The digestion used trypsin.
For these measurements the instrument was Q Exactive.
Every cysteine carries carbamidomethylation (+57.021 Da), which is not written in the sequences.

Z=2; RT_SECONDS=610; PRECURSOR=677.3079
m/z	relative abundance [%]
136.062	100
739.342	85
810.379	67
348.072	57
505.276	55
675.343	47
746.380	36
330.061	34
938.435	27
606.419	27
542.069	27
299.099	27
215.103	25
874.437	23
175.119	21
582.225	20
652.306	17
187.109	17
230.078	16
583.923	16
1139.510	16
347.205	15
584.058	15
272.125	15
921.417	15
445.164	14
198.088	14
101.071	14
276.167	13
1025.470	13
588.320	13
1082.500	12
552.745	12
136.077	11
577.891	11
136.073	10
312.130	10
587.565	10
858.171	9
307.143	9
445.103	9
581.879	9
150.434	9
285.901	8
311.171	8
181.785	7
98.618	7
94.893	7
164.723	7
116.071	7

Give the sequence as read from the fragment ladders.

Precursor record: m/z 677.3079 | charge 2+ | neutral mass 1352.601 Da.

y ions read from the C-terminal end; the starting point is water plus a proton (19.018):
y1 175.119: +156.101 = R
y2 276.167: +101.048 = T
y3 347.205: +71.038 = A
y5 505.276: +158.071 = a gap that fits A + S, or G + T (order open)
y6 652.306: +147.030 = M(+15.99)
y7 739.342: +87.036 = S
y8 810.379: +71.037 = A
y9 938.435: +128.056 = Q
y10 1025.470: +87.035 = S
y11 1082.500: +57.030 = G
y12 1139.510: +57.010 = G
Delta mass, final y ion to intact peptide (MH+): 214.10 = a gap that fits D + V (order open)

The b series is read from the N-terminus and starts from a proton (1.007):
b2 215.103: +214.096 = a gap that fits D + V (order open)
b3 272.125: +57.022 = G

The steps fix (214.096 Da)GGSQASM[Oxidation](158.071 Da)ATR, where a mass stands for residues that they leave open.

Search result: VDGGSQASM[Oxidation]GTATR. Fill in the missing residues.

VD weighs 214.095, for the gap of 214.096.
GT weighs 158.069, for the gap of 158.071.
Its calculated mass is 1352.599 Da, and the precursor gives 1352.601.

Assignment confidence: secure
Interpreted peaks: 101.07 = Q immonium; 175.12 = y1+; 187.11 = a2+; 215.10 = b2+; 230.08 = internal DGG; 272.13 = b3+; 276.17 = y2+; 347.21 = y3+; 505.28 = y5+; 652.31 = y6+; 675.34 = y7-CH4SO+; 739.34 = y7+; 746.38 = y8-CH4SO+; 810.38 = y8+; 874.44 = y9-CH4SO+; 921.42 = y9-NH3+; 938.44 = y9+; 1025.47 = y10+; 1082.50 = y11+; 1139.51 = y12+